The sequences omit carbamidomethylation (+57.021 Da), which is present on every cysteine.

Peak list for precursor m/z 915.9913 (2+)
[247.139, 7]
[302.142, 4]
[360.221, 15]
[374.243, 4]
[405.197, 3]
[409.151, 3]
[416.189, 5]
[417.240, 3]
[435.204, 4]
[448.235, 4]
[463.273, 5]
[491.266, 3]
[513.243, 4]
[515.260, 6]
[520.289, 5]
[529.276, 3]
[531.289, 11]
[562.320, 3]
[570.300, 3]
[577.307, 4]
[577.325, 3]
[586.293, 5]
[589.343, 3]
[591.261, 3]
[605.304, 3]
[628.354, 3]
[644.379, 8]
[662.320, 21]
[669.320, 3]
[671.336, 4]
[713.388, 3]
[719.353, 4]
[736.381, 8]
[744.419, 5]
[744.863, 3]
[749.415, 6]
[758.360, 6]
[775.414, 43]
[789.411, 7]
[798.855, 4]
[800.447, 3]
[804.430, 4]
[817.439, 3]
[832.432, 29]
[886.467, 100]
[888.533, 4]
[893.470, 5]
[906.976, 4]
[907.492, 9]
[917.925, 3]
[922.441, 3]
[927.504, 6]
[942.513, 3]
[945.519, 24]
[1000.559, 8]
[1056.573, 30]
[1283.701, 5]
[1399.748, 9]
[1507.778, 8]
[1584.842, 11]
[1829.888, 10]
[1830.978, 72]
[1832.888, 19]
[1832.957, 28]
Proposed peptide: VFLMGGGIGIPPMLETAK
Confidence: firm
Lower-ranked matches: none close
Mods: none; Chemical formula: C84H139N19O22S2; Backbone bonds with an ion: 10 of 17; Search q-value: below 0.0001; Neutral mass: 1829.968 Da
Annotation: 448.235 -> y4; 789.411 -> y7; 886.467 -> y8; 1056.573 -> y10; 1283.701 -> y13; 736.381 -> y15^2; 1584.842 -> y16; 247.139 -> b2; 360.221 -> b3; 491.266 -> b4; 605.304 -> b6; 775.414 -> b8; 832.432 -> b9; 945.519 -> b10; 927.504 -> b10-18; 463.273 -> a4; 906.976 -> prec-18^2; 1830.978 -> prec; 669.320 -> internal-PPMLET

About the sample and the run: Digestion protease: trypsin.